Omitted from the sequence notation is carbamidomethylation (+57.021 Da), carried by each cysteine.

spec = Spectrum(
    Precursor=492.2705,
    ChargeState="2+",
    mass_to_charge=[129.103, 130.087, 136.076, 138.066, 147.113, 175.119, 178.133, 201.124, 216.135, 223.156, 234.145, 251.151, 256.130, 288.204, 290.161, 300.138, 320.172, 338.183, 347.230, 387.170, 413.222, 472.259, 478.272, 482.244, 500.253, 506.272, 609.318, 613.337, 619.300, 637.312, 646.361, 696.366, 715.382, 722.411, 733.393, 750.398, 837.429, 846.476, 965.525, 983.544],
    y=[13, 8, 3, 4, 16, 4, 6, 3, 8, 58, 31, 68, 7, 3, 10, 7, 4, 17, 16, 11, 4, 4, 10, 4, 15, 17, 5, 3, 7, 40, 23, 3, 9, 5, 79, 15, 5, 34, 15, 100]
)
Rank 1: HLSPAMLSK (0.99)
Modified residues: none | Theoretical neutral mass: 982.5270 Da | Precursor error: -0.5 ppm | Share of listed intensity explained: 76% | From protein: Nuclear pore complex protein Nup154 (LOC113504413, A0A7E5WNZ7) | Location: 472-480 | Order taken from the database: P4-A5
Peak identities:
147.113: y1+
234.145: y2+
347.230: y3+
478.272: y4+
646.361: y6+
733.393: y7+
846.476: y8+
251.151: b2+
338.183: b3+
506.272: b5+
637.312: b6+
750.398: b7+
837.429: b8+
129.103: y1-H2O+
130.087: y1-NH3+
216.135: y2-H2O+
715.382: y7-H2O+
320.172: b3-H2O+
619.300: b6-H2O+
223.156: a2+
609.318: a6+
201.124: internal LS
256.130: internal SPA
300.138: internal PAM
387.170: internal SPAM
413.222: internal PAML
500.253: internal PAMLS

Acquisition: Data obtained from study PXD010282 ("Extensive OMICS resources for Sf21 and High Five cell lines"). The study's record names Spodoptera frugiperda and Trichoplusia ni. Experimental condition: strain: High Five; material: cells; extract: tryptic peptides, high pH reversed-phase prefractionated; method: MaxQuant Andromeda peak list, HCD FTMS. Peptides were generated by digestion with trypsin. Peaks come from MaxQuant's processed lists, in which most multiply charged fragments are given as 1+.